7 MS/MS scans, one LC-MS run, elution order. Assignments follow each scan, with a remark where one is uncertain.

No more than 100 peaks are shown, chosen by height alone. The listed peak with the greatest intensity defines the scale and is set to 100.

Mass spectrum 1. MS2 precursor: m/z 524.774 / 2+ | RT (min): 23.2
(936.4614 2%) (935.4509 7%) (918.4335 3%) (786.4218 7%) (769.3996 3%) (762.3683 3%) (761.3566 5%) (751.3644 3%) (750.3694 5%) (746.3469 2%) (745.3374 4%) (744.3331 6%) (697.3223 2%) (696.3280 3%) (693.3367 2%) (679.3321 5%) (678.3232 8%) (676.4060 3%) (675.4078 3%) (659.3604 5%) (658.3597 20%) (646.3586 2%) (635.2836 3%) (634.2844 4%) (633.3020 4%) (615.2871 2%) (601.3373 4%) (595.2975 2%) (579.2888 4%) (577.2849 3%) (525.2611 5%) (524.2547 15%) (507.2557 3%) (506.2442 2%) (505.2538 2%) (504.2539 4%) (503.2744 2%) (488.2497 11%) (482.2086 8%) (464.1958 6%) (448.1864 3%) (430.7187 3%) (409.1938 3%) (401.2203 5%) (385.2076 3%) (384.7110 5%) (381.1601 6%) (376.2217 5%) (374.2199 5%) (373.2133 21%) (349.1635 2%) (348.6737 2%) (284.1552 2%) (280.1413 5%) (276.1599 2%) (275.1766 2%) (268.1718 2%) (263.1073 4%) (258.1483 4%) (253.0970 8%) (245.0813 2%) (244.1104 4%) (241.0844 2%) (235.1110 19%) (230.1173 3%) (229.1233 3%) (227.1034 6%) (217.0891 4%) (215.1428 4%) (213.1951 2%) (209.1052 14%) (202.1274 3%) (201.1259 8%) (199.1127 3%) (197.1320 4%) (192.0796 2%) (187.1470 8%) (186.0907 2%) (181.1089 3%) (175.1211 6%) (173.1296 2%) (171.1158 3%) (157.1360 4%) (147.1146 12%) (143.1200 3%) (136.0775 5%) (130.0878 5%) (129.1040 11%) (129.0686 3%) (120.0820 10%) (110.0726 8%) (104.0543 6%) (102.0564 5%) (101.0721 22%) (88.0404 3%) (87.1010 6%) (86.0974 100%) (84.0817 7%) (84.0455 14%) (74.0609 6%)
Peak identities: y1 +K 147.1146 | y2 +Q 275.1766 | y3 +T 376.2217 | y4 +M 507.2557 | y5 +W 693.3367 | y6 +G 750.3694 | y8 +GQ 935.4509 | b2 +LG 171.1158 | y1-H2O 129.1040 | y1-NH3 130.0878 | y2-NH3 258.1483 | y7-H2O++ 430.7187 | y8-NH3 918.4335 | a2 143.1200 | immonium T 74.0609 | immonium Q-NH3 84.0455 | immonium K-NH3 84.0817 | immonium L/I 86.0974 | immonium Q 101.0721 | immonium M 104.0543 | immonium L/I 13C 87.1010 | y8 13C 936.4614
Best hit: LGQGWMTQK
Conf.: 98%
Other contenders: none found
Modifications: none | Protein's organism: Homo sapiens

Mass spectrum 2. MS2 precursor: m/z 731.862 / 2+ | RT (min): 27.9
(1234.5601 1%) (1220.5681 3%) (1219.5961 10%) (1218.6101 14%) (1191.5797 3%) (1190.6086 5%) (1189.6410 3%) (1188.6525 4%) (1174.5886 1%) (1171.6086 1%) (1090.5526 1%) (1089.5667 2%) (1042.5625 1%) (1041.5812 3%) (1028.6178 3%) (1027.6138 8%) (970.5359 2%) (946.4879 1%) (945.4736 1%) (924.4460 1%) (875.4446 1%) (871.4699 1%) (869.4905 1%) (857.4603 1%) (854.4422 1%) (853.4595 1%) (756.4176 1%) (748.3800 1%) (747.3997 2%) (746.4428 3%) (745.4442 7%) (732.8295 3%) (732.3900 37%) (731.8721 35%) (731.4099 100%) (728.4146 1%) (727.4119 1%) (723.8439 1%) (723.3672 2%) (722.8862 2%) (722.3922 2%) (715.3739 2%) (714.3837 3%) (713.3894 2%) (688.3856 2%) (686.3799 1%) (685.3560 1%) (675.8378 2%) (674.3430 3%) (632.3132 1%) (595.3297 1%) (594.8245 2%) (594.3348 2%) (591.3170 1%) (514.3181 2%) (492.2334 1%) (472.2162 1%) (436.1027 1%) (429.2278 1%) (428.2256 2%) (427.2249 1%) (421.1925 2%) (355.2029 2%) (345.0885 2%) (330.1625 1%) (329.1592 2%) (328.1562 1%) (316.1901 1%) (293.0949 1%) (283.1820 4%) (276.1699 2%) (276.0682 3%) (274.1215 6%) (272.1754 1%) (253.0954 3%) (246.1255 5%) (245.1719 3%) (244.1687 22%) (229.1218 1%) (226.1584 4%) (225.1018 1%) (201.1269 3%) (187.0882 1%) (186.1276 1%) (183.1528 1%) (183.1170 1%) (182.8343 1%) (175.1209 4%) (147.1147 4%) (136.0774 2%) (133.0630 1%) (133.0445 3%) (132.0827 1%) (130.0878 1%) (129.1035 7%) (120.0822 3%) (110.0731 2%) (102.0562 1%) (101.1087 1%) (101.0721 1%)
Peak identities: y1 +R 175.1209 | y6 745.4442 | y9 +PGK 1027.6138 | y9++ 514.3181 | y10++ +C(cam) 594.3348 | y11++ +C(cam) 674.3430 | b2 +DC(cam) 276.0682 | b3 +C(cam) 436.1027 | y6-NH3 728.4146 | immonium K 101.1087 | immonium F 120.0822 | immonium C(cam) 133.0445 | y6 13C 746.4428 | y9 13C 1028.6178
Best hit: DC(cam)C(cam)PGKPLNVFR
Conf.: 80%
Other contenders: none found

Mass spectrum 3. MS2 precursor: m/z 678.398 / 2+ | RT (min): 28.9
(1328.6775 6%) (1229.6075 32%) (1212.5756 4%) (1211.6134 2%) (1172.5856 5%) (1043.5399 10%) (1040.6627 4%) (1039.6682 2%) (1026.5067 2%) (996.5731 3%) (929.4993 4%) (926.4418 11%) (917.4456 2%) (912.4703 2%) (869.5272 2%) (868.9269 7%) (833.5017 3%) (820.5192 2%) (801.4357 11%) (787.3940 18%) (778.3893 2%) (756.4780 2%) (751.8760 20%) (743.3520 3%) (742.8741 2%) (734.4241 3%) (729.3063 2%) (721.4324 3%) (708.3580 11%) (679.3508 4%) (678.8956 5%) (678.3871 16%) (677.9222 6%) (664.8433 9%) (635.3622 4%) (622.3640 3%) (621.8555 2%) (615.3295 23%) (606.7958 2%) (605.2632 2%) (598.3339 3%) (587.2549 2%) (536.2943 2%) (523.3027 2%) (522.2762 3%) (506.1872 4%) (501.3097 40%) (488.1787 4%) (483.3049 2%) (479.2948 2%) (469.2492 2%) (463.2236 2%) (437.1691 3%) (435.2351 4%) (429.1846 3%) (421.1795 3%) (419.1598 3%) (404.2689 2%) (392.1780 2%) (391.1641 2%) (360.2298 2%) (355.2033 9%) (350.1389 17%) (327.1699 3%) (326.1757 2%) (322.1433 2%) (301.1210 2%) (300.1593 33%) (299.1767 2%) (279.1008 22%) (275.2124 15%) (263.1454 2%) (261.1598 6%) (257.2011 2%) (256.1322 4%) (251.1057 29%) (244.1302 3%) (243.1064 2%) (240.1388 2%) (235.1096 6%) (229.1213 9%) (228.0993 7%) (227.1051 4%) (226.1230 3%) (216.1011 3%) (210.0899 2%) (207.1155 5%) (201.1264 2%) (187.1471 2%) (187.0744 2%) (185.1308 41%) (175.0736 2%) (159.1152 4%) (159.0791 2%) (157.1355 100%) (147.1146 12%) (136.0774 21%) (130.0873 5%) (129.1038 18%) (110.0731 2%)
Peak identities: y1 +K 147.1146 | y2 +N 261.1598 | y3 +V 360.2298 | y4 +Y 523.3027 | y5 +V 622.3640 | y6 +V 721.4324 | y11++ 621.8555 | b5 536.2943 | b6 +V 635.3622 | b7 +V 734.4241 | b8 +V 833.5017 | b9 +Y 996.5731 | y1-H2O 129.1038 | y1-NH3 130.0873 | y2-NH3 244.1302 | immonium H 110.0731 | immonium Y 136.0774
Best hit: IGVEHVVVYVNK
Conf.: 90%
Other contenders: none found
Modifications: none | Protein's organism: Homo sapiens

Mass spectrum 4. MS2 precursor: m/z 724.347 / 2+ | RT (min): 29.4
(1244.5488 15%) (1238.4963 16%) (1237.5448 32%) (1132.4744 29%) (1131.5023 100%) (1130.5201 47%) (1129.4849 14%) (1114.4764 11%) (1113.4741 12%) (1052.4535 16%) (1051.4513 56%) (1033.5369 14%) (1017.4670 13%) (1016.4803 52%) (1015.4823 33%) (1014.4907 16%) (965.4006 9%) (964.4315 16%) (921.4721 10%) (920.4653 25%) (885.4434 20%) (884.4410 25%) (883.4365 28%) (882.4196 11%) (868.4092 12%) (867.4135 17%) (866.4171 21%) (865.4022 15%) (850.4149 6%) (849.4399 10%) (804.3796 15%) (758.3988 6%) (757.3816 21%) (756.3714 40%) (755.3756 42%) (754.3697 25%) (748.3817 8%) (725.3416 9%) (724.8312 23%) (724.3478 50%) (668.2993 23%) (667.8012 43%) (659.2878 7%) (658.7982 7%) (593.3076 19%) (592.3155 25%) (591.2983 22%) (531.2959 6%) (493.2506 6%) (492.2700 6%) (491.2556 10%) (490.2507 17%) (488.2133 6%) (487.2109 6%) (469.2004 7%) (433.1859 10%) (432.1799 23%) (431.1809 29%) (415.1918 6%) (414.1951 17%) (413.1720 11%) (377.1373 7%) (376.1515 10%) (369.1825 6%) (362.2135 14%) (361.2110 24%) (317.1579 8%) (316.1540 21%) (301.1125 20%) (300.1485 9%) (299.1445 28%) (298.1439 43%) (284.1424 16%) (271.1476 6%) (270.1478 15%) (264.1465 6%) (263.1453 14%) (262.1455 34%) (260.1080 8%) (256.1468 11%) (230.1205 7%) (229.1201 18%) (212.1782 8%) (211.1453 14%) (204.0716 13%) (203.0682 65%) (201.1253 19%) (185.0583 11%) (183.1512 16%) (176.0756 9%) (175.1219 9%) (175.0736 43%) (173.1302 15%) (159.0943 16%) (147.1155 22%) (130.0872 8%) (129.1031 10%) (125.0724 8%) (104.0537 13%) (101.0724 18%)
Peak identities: y1 +R 175.1219 | y4 +EVQ 531.2959 | y7 +SAD 804.3796 | y8 +C(cam) 964.4315 | y9 +S 1051.4513 | y10 +W 1237.5448 | y11++ +P 667.8012 | b2 +LP 211.1453 | y11-H2O++ 658.7982 | y11-NH3++ 659.2878 | a2 183.1512 | precursor++ 724.3478 | immonium Q 101.0724 | immonium W 159.0943 | y11++ 13C 668.2993 | y9 13C 1052.4535
Best hit: LPWSC(cam)SADEVQR
Conf.: 99%
Other contenders: none found
Modifications: carbamidomethylation on C5 | Protein's organism: Homo sapiens

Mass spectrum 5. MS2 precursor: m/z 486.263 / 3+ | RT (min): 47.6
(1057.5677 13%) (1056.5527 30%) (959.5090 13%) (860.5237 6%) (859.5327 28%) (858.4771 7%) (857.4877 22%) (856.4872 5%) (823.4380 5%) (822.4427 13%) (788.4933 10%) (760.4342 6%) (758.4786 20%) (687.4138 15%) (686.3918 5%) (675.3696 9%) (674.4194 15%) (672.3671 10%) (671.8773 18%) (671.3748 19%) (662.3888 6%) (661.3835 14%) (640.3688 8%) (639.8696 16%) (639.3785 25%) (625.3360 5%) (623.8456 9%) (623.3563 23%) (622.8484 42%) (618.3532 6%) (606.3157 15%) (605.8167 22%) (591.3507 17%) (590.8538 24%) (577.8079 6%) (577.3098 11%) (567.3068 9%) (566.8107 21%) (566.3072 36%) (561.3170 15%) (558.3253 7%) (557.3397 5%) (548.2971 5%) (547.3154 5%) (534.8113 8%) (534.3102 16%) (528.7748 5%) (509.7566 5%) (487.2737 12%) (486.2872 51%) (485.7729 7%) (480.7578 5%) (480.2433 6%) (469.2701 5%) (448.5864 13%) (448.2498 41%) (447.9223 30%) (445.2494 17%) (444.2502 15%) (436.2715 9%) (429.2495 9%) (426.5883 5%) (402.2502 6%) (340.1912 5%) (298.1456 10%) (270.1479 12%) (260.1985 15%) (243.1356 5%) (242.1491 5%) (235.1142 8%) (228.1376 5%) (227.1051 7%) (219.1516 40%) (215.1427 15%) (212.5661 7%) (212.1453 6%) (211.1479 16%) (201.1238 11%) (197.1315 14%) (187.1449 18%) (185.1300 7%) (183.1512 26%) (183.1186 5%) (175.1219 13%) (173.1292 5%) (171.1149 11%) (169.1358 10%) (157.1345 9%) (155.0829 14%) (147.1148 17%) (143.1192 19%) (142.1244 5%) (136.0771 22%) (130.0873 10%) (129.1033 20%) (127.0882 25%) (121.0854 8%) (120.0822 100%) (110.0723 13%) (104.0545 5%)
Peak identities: y1 +R 175.1219 | y4 +VIC(cam) 547.3154 | y5 +Q 675.3696 | y6 +F 822.4427 | y7 +H 959.5090 | y7++ 480.2433 | y8 +P 1056.5527 | y8++ 528.7748 | y9++ +P 577.3098 | y10++ +G 605.8167 | a2 219.1516 | immonium H 110.0723 | immonium F 120.0822 | immonium F 13C 121.0854 | y9++ 13C 577.8079 | y10++ 13C 606.3157
Best hit: FVGPPHFQVIC(cam)R
Conf.: 95%
Other contenders: none found
Modifications: carbamidomethylation on C11 | Protein's organism: Homo sapiens

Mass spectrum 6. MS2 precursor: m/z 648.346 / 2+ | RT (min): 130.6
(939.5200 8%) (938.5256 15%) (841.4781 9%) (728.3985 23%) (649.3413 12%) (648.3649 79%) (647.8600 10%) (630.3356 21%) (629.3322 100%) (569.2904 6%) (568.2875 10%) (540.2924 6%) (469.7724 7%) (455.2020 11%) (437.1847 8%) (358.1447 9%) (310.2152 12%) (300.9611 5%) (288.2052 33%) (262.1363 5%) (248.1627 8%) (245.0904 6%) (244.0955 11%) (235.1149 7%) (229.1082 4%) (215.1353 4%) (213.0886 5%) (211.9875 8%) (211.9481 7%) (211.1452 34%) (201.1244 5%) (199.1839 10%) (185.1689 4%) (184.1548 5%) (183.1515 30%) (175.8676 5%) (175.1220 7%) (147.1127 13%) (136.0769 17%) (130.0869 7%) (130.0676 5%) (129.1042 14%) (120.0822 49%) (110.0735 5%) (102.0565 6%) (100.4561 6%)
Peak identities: y1 +R 175.1220 | y2 +L 288.2052 | y5 +PED 629.3322 | y6 +V 728.3985 | y7 +L 841.4781 | y8 +P 938.5256 | y8++ 469.7724 | b3 +C(pyrocam)LT 358.1447 | b4 +P 455.2020 | b5 +L 568.2875 | b4-H2O 437.1847 | a5 540.2924 | int PL-CO 183.1515 | int PL 211.1452 | int PLV 310.2152 | immonium E 102.0565 | int PL-CO 13C 184.1548 | b5 13C 569.2904 | y5 13C 630.3356
Best hit: C(pyrocam)LTPLVPEDLR
Conf.: 65%
Other contenders: none found

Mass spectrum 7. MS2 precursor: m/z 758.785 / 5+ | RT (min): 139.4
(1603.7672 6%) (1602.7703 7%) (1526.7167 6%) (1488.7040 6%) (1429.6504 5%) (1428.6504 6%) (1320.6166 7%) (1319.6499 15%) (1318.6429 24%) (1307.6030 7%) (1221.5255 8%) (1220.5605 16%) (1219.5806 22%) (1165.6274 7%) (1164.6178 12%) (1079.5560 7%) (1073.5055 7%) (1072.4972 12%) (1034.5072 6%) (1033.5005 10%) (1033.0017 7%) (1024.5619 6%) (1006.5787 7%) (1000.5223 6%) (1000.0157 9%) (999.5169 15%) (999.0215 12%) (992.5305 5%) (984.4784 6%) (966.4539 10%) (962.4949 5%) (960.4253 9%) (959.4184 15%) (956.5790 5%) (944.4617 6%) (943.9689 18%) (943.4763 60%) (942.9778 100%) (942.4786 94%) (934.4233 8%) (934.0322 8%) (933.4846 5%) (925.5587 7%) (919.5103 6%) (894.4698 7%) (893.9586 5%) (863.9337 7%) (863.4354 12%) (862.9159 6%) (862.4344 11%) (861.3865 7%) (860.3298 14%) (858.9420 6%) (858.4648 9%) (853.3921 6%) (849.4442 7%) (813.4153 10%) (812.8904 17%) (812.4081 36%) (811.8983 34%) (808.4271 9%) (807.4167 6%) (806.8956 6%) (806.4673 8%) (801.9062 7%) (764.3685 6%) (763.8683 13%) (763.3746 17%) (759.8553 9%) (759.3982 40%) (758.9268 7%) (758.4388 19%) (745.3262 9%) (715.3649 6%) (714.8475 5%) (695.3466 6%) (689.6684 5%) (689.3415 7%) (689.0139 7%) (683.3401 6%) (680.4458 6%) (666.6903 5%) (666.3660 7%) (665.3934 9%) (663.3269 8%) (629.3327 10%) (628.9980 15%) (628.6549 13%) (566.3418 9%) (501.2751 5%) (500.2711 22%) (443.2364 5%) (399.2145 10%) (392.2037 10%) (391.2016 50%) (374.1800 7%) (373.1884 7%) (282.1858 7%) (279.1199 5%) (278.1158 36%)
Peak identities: y4 500.2711 | y5 +Y 663.3269 | y7 +SV 849.4442 | y12 1428.6504 | y12++ 714.8475 | y13++ +P 763.3746 | y14++ +P 811.8983 | y17++ +PFT 984.4784 | y18++ +P 1033.0017 | y18+++ 689.0139 | b14++ 806.8956 | b15++ +L 863.4354 | y6-NH3++ 373.1884 | y15-H2O++ 853.3921 | y4 13C 501.2751 | b15++ 13C 863.9337 | y18++ 13C 1033.5005 | y12 13C 1429.6504
Best hit: LAFDSILC(cam)EALQHNLPPFTPPPHTEDSVYPMPR
Conf.: 90%
Other contenders: none found
Modifications: carbamidomethylation on C8 | Protein's organism: Homo sapiens

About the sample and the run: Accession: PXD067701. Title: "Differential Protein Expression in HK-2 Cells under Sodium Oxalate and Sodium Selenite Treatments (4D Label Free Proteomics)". The origin of the sample is Homo sapiens. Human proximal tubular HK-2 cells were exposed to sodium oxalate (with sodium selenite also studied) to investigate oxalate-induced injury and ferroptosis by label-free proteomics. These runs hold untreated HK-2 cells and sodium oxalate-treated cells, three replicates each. Conditions of this sample: strain: HK-2; material: cells; treatment: sodium oxalate. Digestion of the proteins employed trypsin. MS2 spectra: HCD, acquired on Q Exactive.